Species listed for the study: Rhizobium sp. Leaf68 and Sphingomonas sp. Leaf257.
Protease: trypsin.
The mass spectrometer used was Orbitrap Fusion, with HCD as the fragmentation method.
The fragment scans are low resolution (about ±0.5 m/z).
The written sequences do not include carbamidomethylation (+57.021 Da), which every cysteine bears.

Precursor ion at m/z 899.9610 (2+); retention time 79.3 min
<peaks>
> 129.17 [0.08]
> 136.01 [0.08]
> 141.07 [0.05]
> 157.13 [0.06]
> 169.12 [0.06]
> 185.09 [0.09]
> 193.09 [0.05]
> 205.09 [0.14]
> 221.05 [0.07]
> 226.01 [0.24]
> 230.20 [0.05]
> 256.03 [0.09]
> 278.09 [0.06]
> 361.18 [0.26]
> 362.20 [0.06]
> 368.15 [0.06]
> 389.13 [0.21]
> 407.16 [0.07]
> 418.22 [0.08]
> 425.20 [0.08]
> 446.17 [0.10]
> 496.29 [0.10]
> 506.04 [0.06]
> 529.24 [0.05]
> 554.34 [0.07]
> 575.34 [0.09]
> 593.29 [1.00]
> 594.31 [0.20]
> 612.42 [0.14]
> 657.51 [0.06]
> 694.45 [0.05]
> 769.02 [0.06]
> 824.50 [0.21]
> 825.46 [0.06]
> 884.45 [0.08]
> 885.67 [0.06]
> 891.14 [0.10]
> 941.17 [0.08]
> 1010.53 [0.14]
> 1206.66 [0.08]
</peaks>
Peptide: ALAVTRPDWPVPAGYGE
Posterior probability: 0.99
PTMs: none; Formula: C83H123N21O24; Calculated mass: 1797.9050 Da; Error: +1.4 ppm; Intensity explained: 56%; Bond coverage: 11 of 16; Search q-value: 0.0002; Order not fixed by the main ion series: A1-L2, V4-R6, P7-D8, G16-E17
Peak annotations: 136.01 Y immonium, 157.13 a2, 185.09 b2, 205.09 y2, 256.03 b3, 368.15 y3, 407.16 y4-H2O, 425.20 y4, 496.29 y5, 554.34 b10++, 575.34 y6-H2O, 593.29 y6, 612.42 b6, 824.50 b8, 825.46 b8 isotope, 891.14 precursor-H2O++, 1010.53 b9, 1206.66 b11